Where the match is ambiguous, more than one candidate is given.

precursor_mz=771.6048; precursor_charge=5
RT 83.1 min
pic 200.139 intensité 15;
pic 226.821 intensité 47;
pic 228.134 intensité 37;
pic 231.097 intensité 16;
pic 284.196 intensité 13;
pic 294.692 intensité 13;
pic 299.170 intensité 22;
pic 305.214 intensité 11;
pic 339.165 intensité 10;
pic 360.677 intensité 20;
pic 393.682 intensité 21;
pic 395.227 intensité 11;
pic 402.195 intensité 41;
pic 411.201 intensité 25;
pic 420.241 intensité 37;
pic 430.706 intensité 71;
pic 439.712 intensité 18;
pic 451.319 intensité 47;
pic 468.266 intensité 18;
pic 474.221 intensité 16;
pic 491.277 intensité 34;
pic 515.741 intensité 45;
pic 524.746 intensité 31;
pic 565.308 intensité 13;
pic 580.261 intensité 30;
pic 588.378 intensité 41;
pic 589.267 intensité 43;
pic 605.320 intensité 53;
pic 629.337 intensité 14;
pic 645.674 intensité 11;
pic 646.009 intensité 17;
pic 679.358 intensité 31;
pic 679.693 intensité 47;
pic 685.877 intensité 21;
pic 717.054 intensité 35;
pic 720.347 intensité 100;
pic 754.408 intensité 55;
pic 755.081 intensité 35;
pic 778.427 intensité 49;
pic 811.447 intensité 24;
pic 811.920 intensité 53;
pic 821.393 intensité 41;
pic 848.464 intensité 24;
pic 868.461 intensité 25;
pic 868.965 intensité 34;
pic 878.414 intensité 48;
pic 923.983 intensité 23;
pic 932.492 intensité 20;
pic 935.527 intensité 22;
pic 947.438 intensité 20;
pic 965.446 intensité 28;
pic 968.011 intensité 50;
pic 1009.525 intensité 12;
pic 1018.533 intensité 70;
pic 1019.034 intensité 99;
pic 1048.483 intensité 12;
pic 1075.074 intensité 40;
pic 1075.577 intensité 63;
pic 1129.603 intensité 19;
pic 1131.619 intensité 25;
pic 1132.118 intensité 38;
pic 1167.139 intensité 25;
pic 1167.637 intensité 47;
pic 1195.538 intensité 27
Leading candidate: (+304.21)-DANDTGSTEVQVALLTAQIN(+0.98)HLQGHFAEHK(+304.21)
Probability correct: 0.95
Next best: nothing close
Molecular formula: C155[13C]14H267N43[15N]4O55 | Monoisotopic mass: 3852.9892 Da | Mass error: -0.4 ppm | Intensity explained: 77% | Bonds covered: 24 of 29 | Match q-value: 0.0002 | Neutral mass: 3852.988 Da | Residues the ladder does not order: T8-E9, V10-Q11, G24-H25, F26-E28
Marked peaks: 200.139 (int(VQ-CO)), 228.134 (int(VQ)), 231.097 (int(TE)), 284.196 (int(VAL)), 294.692 (y2^2), 299.170 (int(QVA)), 305.214 (tag ion), 420.241 (b1), 451.319 (y1), 468.266 (y5^2), 491.277 (b2), 565.308 (y7^2), 588.378 (y2), 605.320 (b3), 629.337 (y8^2), 645.674 (y14^3), 646.009 (y14^3 iso1), 679.358 (y15^3), 679.693 (y15^3 iso1), 685.877 (y9^2), 717.054 (y16^3), 720.347 (b4), 754.408 (y10^2), 778.427 (y18^3), 811.447 (y19^3), 811.920 (y11^2), 821.393 (b5), 868.461 (y12^2), 868.965 (y12^2 iso1), 878.414 (b6), 923.983 (y13-NH3^2), 932.492 (y13^2), 935.527 (y5), 947.438 (b7-H2O), 965.446 (b7), 968.011 (y14^2), 1009.525 (y15-H2O^2), 1018.533 (y15^2), 1019.034 (y15^2 iso1), 1048.483 (b8-H2O), 1075.074 (y16^2), 1075.577 (y16^2 iso1), 1129.603 (y7), 1131.619 (y17^2), 1132.118 (y17^2 iso1), 1167.139 (y18^2), 1167.637 (y18^2 iso1), 1195.538 (b9)

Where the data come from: The protease used was trypsin. Instrument for these spectra: Orbitrap Fusion Lumos.